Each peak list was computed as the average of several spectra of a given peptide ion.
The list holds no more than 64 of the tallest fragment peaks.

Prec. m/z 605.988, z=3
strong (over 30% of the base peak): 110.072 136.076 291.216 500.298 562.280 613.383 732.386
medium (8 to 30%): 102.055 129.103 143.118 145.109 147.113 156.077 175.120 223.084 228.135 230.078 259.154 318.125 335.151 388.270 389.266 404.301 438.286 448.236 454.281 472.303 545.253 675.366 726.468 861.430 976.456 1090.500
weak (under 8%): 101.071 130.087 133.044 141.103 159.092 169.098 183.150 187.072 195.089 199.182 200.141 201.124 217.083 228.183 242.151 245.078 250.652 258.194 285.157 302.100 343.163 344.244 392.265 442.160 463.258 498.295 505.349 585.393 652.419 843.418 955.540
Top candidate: (itraq4)-NIQILNDEGINIC(cam)R (very strong)
Modified residues: an iTRAQ 4-plex tag on the N-terminus and carbamidomethylation on C13 | Chemical formula: C73[13C]3H130N23[15N]O25S | Backbone bonds with an ion: 12 of 13 | Residues the ladder does not order: I2-Q3
Fragment ions: {"175.120": "y1", "335.151": "y2", "448.236": "y3", "562.280": "y4", "675.366": "y5", "732.386": "y6", "861.430": "y7", "976.456": "y8", "1090.500": "y9", "259.154": "b1", "500.298": "b3", "613.383": "b4", "726.468": "b5", "955.540": "b7", "318.125": "y2-NH3", "545.253": "y4-NH3", "843.418": "y7-H2O", "344.244": "a2", "472.303": "a3", "585.393": "a4", "187.072": "internal-EG", "200.141": "internal-LN-CO", "217.083": "internal-DE-CO", "228.135": "internal-LN", "230.078": "internal-ND", "242.151": "internal-IQ", "245.078": "internal-DE", "285.157": "internal-GIN", "302.100": "internal-DEG", "343.163": "internal-LND", "101.071": "imm Q", "102.055": "imm E", "133.044": "imm C(cam)", "145.109": "cleaved tag"}

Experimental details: The sample was prepared from Plasmodium falciparum. Fragmentation by HCD.